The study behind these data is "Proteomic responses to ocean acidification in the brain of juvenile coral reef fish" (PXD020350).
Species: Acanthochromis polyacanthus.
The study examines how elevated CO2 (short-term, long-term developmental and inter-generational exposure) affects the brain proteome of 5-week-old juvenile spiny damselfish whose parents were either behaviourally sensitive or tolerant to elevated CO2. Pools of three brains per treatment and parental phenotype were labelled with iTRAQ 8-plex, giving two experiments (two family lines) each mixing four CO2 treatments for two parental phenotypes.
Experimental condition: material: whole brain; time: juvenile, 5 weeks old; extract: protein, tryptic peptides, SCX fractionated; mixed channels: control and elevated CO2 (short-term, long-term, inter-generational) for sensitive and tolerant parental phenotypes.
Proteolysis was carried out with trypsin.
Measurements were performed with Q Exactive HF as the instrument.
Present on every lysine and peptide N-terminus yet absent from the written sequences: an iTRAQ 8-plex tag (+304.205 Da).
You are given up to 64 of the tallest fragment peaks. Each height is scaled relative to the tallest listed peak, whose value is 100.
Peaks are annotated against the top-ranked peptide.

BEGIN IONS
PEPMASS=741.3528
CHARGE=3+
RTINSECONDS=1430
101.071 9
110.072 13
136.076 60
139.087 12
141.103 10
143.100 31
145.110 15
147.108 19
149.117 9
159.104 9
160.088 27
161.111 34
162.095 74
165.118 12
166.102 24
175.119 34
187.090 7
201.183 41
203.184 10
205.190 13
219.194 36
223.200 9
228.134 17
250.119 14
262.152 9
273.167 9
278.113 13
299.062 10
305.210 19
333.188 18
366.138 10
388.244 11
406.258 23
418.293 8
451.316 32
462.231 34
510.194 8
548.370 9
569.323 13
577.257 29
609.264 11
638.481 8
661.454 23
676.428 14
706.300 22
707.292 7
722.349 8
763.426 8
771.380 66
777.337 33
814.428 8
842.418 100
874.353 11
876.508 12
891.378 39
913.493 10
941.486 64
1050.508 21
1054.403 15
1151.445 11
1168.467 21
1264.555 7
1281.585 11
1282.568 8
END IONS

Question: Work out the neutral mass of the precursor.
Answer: Evaluating 3 × (m/z − 1.00728) gives 2221.037 Da.

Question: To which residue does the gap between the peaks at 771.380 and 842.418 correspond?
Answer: The step is 71.038; alanine (A) has residue mass 71.037 and matches it.

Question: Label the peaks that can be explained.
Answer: 175.12 is y1, 262.15 is y2, 333.19 is y3, 462.23 is y4, 577.26 is y5, 706.30 is y6, 777.34 is y7, 891.38 is y8, 406.26 is b1, 569.32 is b2, 771.38 is b4, 842.42 is b5, 941.49 is b6, 874.35 is y8-NH3, 814.43 is a5, 913.49 is a6, 228.13 is internal LN, 250.12 is internal NY-CO, 278.11 is internal NY, 136.08 is immonium Y, 305.21 is tag ion

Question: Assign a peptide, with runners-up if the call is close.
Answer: TYSDAVLNYNAEDEASR (confidence 0.99)

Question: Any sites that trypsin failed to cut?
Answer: None present.

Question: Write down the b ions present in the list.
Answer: b1, b2, b4, b5 and b6.